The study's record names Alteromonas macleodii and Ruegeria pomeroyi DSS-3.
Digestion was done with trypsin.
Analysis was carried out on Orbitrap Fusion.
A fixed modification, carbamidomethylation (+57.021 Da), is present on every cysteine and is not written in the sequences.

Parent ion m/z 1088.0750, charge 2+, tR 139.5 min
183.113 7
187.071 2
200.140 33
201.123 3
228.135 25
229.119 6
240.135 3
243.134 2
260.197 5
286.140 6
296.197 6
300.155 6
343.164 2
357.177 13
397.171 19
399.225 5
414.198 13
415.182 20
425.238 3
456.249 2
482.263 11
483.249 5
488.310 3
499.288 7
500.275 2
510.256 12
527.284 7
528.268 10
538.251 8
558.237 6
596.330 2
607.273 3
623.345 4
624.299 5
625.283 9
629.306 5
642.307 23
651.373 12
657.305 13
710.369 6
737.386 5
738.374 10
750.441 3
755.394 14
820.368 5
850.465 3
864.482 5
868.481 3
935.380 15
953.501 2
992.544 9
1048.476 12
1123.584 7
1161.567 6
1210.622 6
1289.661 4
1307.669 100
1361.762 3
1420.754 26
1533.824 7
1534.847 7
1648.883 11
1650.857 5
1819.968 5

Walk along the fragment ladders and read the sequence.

From precursor m/z 1088.0750 and charge 2+, the neutral mass comes to 2174.135 Da.

Beginning at water plus a proton (19.018), read the y ions from the C-terminus:
y2 260.197: +241.179 = a gap that could be K + L/I
y4 488.310: +228.113 = a gap that could be D + L/I, or E + V, or M + P
y5 651.373: +163.063 = Y
y6 750.441: +99.068 = V
y7 864.482: +114.041 = N
y 992.544: +128.062 = a gap that could be Q, or A + G
y 1123.584: +131.040 = M
y 1210.622: +87.038 = S
y 1307.669: +97.047 = P
y 1420.754: +113.085 = L/I
y 1533.824: +113.070 = L/I
Difference between MH+ and the last y ion: 641.32 = residues left unassigned

From a start of one proton (1.007), the b ions read from the N-terminal end:
b2 228.135: +227.128 = a gap that could be A + R, or L/I + N, or Q + V
b3 357.177: +129.042 = E
b4 414.198: +57.021 = G
b5 527.284: +113.086 = L/I
b6 642.307: +115.023 = D
b7 755.394: +113.087 = L/I
b8 868.481: +113.087 = L/I

Sequence with mass gaps: <227.128>EGLDLLPSM<128.062>NVY<228.113><241.179>. Any L could be I.

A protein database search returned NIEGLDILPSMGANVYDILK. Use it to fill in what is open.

NI accounts for the 227.128 gap (calc. 227.127).
GA accounts for the 128.062 gap (calc. 128.059).
DI accounts for the 228.113 gap (calc. 228.111).
LK accounts for the 241.179 gap (calc. 241.179).
Whole peptide: calculated 2174.129 Da, measured 2174.135.

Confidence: near certain, 99%
Ions assigned: y2 = 260.197, y4 = 488.310, y5 = 651.373, y6 = 750.441, y7 = 864.482, y9 = 992.544, y10 = 1123.584, y11 = 1210.622, y12 = 1307.669, y13 = 1420.754, y14 = 1533.824, b2 = 228.135, b3 = 357.177, b4 = 414.198, b5 = 527.284, b6 = 642.307, b7 = 755.394, b8 = 868.481, y12-H2O = 1289.661, b4-NH3 = 397.171, b5-NH3 = 510.256, b6-H2O = 624.299, b6-NH3 = 625.283, b7-H2O = 737.386, b7-NH3 = 738.374, b8-H2O = 850.465, a2 = 200.140, a5 = 499.288, int(EG) = 187.071, int(LD-CO) = 201.123, int(LD) = 229.119, int(IE) = 243.134, int(GLD) = 286.140, int(IEG) = 300.155, int(GLDI) = 399.225, int(EGLD) = 415.182, int(PSMGAN) = 558.237